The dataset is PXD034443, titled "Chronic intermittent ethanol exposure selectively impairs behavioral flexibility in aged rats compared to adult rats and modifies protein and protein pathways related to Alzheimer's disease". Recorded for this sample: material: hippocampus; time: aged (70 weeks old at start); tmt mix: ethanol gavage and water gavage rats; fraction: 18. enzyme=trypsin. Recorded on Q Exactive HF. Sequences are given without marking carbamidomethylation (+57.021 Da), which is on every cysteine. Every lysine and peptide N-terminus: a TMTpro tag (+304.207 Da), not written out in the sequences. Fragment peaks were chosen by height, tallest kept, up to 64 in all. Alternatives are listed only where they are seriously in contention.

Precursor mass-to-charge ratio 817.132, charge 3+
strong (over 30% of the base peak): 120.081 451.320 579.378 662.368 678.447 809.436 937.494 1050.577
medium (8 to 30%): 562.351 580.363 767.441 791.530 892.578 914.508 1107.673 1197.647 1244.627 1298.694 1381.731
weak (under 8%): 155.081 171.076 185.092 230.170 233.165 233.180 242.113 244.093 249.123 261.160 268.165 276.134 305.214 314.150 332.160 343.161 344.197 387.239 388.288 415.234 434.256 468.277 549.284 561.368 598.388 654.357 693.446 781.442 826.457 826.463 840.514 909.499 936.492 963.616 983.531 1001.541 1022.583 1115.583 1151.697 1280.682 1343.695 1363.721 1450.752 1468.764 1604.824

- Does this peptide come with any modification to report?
  None to report.

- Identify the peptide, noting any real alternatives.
  EDLFQIFTTSATLVQK
Match confidence: almost certain

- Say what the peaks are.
  451.320 is y1, 579.378 is y2, 678.447 is y3, 791.530 is y4, 892.578 is y5, 963.616 is y6, 1151.697 is y8, 434.256 is b1, 549.284 is b2, 662.368 is b3, 809.436 is b4, 937.494 is b5, 1050.577 is b6, 1197.647 is b7, 1298.694 is b8, 561.368 is y2-H2O, 562.351 is y2-NH3, 1280.682 is b8-H2O, 1381.731 is b9-H2O, 1468.764 is b10-H2O, 781.442 is a4, 909.499 is a5, 1022.583 is a6, 233.165 is LF-CO internal, 249.123 is FT internal, 261.160 is LF internal, 276.134 is FQ internal, 120.081 is immonium F, 305.214 is cleaved tag